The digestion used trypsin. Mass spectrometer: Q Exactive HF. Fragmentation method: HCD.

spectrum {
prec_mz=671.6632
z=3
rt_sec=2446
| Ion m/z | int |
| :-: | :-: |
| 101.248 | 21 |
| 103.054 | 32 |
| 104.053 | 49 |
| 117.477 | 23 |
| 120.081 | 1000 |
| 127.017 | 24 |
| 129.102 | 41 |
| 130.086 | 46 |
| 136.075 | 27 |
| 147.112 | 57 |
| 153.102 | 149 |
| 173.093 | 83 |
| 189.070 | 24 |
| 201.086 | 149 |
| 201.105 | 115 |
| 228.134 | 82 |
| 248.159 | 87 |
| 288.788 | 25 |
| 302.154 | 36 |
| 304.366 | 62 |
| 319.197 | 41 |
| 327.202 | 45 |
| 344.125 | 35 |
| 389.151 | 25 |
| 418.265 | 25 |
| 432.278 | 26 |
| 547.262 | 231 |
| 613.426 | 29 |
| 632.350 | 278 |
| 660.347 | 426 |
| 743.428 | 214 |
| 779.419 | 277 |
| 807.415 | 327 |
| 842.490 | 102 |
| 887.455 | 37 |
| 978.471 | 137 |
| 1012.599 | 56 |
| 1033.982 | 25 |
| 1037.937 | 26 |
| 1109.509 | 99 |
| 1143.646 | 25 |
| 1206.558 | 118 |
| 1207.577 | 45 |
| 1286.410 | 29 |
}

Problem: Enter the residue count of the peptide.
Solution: Length: 18 residues.

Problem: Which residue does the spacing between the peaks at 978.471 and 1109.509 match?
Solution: For a gap of 131.038, the match is methionine (M), with residue mass 131.040.

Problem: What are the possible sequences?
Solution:
1. RGEFGIFPMDDNTTLATK - near certain, 99%

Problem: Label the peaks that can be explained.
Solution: y1+ = 147.112; y2+ = 248.159; y3+ = 319.197; y4+ = 432.278; y9+ = 978.471; y10+ = 1109.509; y11+ = 1206.558; b5+ = 547.262; b6+ = 660.347; b7+ = 807.415; y1-H2O+ = 129.102; y1-NH3+ = 130.086; a6+ = 632.350; a7+ = 779.419; AT internal = 173.093; PMD internal = 344.125; Imm-M = 104.053; Imm-F = 120.081

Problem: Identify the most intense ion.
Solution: m/z 120.081 is labelled Imm-F, which refers to the immonium ion of phenylalanine.

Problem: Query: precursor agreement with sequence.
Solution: The m/z calculates to 671.6631, so the error is +0.2 ppm.

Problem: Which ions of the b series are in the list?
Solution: b5, b6 and b7.

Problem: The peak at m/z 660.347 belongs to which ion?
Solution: That peak, m/z 660.347, is b6+: the first 6 residues (RGEFGI), charge 1+.